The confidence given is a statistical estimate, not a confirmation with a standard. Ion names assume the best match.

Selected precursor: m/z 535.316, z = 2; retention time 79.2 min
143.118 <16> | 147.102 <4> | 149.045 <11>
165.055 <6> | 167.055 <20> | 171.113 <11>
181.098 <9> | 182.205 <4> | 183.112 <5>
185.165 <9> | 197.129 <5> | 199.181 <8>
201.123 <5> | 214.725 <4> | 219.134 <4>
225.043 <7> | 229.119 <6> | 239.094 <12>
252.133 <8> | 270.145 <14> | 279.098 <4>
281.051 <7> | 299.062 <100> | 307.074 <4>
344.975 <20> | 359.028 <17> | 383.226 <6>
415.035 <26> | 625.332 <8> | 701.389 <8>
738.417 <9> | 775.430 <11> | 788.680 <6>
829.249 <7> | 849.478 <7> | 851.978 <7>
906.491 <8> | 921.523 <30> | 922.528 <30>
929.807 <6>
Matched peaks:
mz,ion
219.13,y2 +LS
171.11,b2 +GL
625.33,b7
738.42,b8 +L
201.12,y2-H2O
143.12,a2
Shortlist:
1. GLANPTALLLS | moderate

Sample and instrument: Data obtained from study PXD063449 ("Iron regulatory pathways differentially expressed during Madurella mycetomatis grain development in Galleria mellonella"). Sample source (organism): Madurella mycetomatis. Sample details: strain: MM55; material: mycelia; treatment: iron limitation; time: 7 days; medium: iron-deplete yeast nitrogen base with glucose and glutamine, pH 6.5; extract: SDS lysate, FASP tryptic digest. Proteolysis was carried out with trypsin. Fragmentation was carried out by HCD, with Q Exactive as the instrument.